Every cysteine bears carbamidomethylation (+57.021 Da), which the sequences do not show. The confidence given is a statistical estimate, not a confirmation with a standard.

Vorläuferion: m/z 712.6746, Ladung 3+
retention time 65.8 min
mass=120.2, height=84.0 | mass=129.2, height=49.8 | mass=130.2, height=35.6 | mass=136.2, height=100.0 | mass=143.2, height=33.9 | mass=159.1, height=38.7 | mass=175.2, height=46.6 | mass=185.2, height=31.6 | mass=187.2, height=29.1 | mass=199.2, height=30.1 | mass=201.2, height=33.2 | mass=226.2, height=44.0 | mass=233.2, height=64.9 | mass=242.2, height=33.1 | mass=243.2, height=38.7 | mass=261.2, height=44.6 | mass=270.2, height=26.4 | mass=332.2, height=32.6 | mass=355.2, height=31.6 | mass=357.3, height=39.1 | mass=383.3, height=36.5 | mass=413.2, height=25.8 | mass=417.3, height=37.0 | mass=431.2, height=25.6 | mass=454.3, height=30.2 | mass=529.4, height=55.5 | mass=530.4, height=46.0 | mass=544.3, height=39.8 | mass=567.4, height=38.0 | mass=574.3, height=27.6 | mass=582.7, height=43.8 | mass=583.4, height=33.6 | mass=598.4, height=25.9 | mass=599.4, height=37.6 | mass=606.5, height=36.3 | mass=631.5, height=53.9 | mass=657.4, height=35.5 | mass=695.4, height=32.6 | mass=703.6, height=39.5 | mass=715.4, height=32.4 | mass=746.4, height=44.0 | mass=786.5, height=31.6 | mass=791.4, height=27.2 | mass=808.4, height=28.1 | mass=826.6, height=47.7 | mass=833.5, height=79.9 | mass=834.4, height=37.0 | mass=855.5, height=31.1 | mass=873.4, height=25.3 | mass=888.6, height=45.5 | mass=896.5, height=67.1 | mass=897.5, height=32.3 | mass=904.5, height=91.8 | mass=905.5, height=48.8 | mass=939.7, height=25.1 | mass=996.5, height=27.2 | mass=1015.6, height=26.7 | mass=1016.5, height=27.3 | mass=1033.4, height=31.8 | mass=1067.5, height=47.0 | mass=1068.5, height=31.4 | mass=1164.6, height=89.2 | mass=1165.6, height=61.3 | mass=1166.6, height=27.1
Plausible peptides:
* N[+0.9840]GEELLESVPYASDTIQNR	highly likely, 95%
Modified residues: deamidation on N1 | Calculated monoisotopic mass: 2135.0019 Da | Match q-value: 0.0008 | Neutral mass: 2135.002 Da | Stretches of unproven order: N1-E4, Q17-N18
Peak annotations:
136.2 immonium Y
175.2 y1
413.2 b4-H2O
417.3 y3
431.2 b4
530.4 y4
544.3 b5
631.5 y5
657.4 b6
746.4 y6
786.5 b7
833.5 y7
834.4 y7 isotope
873.4 b8
904.5 y8
905.5 y8 isotope
1067.5 y9
1068.5 y9 isotope
1164.6 y10
1165.6 y10 isotope

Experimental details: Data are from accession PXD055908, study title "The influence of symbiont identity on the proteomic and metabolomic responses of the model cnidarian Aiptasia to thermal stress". In terms of species, the sample is from Exaiptasia diaphana. Recorded for this sample: material: host tissue fraction (symbionts removed). The digesting enzyme was trypsin. Spectra were acquired by HCD fragmentation; the instrument was Orbitrap Fusion Lumos. Fragment m/z values are accurate only to about 0.5.